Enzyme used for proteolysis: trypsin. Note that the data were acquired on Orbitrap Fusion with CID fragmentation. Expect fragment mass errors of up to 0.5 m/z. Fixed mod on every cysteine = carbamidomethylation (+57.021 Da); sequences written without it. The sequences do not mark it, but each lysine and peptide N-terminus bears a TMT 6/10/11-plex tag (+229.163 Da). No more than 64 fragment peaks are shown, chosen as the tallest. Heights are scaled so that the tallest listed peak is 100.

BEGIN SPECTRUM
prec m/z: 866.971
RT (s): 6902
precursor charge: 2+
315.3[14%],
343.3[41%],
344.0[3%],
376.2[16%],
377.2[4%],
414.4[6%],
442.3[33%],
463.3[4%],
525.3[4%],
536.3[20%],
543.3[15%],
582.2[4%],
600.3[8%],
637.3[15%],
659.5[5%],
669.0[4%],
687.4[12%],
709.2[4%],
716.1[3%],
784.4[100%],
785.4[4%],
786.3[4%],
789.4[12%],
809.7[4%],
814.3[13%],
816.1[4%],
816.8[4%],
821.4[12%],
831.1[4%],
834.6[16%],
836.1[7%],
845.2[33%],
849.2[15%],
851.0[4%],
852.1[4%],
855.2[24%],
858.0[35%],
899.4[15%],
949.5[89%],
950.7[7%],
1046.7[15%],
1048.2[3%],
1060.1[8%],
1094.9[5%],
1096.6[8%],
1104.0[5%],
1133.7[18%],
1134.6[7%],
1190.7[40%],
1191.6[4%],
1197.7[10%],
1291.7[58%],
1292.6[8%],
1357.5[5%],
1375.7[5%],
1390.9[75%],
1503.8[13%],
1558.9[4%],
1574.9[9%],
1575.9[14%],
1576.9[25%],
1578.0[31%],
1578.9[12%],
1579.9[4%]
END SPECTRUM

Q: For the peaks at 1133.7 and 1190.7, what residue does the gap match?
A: Gap: 57.0 | Match: glycine (G) | Residue mass: 57.0

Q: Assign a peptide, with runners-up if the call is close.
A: IVTGSFDFTCK (firm)

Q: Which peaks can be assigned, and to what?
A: 784.4 y4 | 949.5 b7 | 1390.9 y10 | 1291.7 y9 | 343.3 b1 | 1190.7 y8 | 858.0 p-H2O++ | 442.3 b2 | 536.3 y2 | 1133.7 y7 | 834.6 b6 | 376.2 y1 | 543.3 b3 | 899.4 y5 | 1046.7 y6 | 637.3 y3 | 315.3 a1 | 687.4 b5 | 1197.7 b9 | 1096.6 b8 | 1292.6 y9 M+1 | 600.3 b4 | 1134.6 y7 M+1 | 414.4 a2 | 1357.5 b10 | 659.5 a5 | 785.4 y4 M+1 | 525.3 b3-H2O | 582.2 b4-H2O | 377.2 y1 M+1 | 1191.6 y8 M+1

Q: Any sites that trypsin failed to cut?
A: No, none.

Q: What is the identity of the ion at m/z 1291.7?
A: Assignment for m/z 1291.7: y9, i.e. the last 9 residues (TGSFDFTCK), charge 1+.

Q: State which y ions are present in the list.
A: y1, y2, y3, y4, y5, y6, y7, y8, y9 and y10.

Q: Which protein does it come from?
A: Dynein assembly factor with WDR repeat domains 1 (PAPYR_5418, A0ABQ8UNJ3), residues 237 to 247.